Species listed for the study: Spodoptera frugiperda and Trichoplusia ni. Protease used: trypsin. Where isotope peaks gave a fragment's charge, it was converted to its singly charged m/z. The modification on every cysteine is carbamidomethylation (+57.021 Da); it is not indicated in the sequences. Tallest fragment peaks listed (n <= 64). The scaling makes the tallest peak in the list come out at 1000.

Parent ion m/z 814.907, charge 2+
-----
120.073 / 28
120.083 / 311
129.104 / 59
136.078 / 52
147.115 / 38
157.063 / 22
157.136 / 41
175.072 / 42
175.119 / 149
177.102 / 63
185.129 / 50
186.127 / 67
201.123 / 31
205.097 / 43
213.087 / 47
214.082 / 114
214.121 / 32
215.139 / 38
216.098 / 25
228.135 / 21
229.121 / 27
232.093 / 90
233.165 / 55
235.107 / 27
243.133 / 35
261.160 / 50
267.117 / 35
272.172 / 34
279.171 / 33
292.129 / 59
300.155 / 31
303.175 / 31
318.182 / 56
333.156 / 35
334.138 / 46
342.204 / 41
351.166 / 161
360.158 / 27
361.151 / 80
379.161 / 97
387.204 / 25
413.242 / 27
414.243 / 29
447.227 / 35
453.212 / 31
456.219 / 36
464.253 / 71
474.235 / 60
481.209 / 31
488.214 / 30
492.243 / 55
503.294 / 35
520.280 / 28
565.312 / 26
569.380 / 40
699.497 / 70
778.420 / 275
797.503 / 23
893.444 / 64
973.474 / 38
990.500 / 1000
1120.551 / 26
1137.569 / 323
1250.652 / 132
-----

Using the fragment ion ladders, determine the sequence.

Precursor m/z 814.907 at 2+ works out to 1627.799 Da neutral mass.

y ions, from the C-terminus, starting at water plus a proton (19.018):
y1 175.119: +156.101 = R
y2 303.175: +128.056 = Q
y4 503.294: +200.119 = a gap that may be L/I + S, or T + V (this step gives no order)
y6 778.420: +275.126 = a gap that may be F + Q, or K + M(+15.99) (this step gives no order)
y7 893.444: +115.024 = D
y8 990.500: +97.056 = P
y9 1137.569: +147.069 = F
y10 1250.652: +113.083 = L/I
Gap from the last y ion to MH+: 378.15 = a stretch of undetermined residues

b ladder (N-terminus first), start = proton (1.007):
b2 175.072: +174.065 = perhaps S + S
b3 232.093: +57.021 = G
b4 379.161: +147.068 = F
b5 492.243: +113.082 = L/I

Putting the steps together: {174.065}GFLFPD{275.126}{200.119}QR. This is not a full sequence. Any L could be I.

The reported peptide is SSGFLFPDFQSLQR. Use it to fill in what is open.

174.065 Da is SS, whose residues add up to 174.064.
275.126 Da is FQ, whose residues add up to 275.127.
200.119 Da is SL, whose residues add up to 200.116.
Its calculated mass is 1627.799 Da, and the precursor gives 1627.799.

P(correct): 99%
Marked peaks: y8 = 990.500, y9 = 1137.569, immonium F = 120.083, y6 = 778.420, a4 = 351.166, y1 = 175.119, y10 = 1250.652, b3-H2O = 214.082, b4 = 379.161, b3 = 232.093, b4-H2O = 361.151, a5 = 464.253, y7 = 893.444, internal GF-CO = 177.102, b5-H2O = 474.235, internal SGF = 292.129, internal GFL = 318.182, internal FL-CO = 233.165, b5 = 492.243, internal FL = 261.160, internal PD = 213.087, internal GF = 205.097, b2 = 175.072, y8-NH3 = 973.474, y7++ = 447.227, y4 = 503.294, y2 = 303.175, internal SL = 201.123, internal PDFQ = 488.214, internal FPD = 360.158, y9-NH3 = 1120.551, internal QS = 216.098, b2-H2O = 157.063